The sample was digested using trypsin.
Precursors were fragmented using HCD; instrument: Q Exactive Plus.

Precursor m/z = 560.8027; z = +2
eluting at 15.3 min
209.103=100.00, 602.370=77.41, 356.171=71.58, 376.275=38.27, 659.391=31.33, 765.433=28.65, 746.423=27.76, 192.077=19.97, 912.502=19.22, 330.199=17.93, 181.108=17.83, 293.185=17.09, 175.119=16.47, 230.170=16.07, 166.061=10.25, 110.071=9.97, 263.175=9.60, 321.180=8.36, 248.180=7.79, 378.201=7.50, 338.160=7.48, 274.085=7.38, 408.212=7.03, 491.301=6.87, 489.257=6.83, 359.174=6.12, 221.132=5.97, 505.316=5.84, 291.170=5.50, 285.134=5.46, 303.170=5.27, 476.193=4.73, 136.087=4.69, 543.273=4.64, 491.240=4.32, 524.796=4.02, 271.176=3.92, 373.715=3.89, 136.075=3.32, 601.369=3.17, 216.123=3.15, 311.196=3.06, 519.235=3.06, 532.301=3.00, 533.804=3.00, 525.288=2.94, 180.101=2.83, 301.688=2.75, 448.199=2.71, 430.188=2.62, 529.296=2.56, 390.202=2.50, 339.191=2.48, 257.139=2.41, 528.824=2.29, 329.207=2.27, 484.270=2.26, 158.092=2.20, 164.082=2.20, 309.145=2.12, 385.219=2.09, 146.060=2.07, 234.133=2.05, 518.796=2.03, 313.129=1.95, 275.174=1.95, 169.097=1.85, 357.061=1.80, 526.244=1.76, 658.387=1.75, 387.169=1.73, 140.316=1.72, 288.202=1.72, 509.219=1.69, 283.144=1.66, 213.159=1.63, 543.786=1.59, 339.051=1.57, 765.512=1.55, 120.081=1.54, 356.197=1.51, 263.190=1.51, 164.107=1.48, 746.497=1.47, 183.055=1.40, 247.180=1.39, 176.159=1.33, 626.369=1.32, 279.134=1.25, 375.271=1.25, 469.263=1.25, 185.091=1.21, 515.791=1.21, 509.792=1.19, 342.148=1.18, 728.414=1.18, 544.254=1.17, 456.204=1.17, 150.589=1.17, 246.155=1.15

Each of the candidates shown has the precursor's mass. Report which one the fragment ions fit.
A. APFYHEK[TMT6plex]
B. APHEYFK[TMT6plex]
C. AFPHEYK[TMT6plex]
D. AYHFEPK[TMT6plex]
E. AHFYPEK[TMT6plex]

Option E. Ion matches (b and y): 4 for A, 3 for B, 2 for C, 4 for D and 9 for E.

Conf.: high
Ion assignments: 209.103 -> b2, 602.370 -> y3, 356.171 -> b3, 376.275 -> y1, 765.433 -> y4, 912.502 -> y5, 181.108 -> a2, 230.170 -> cleaved tag, 110.071 -> imm. H, 338.160 -> b3-H2O, 505.316 -> y2, 285.134 -> internal HF, 491.240 -> a4, 136.075 -> imm. Y, 519.235 -> b4, 525.288 -> y6 2+, 448.199 -> internal HFY, 257.139 -> internal HF-CO, 120.081 -> imm. F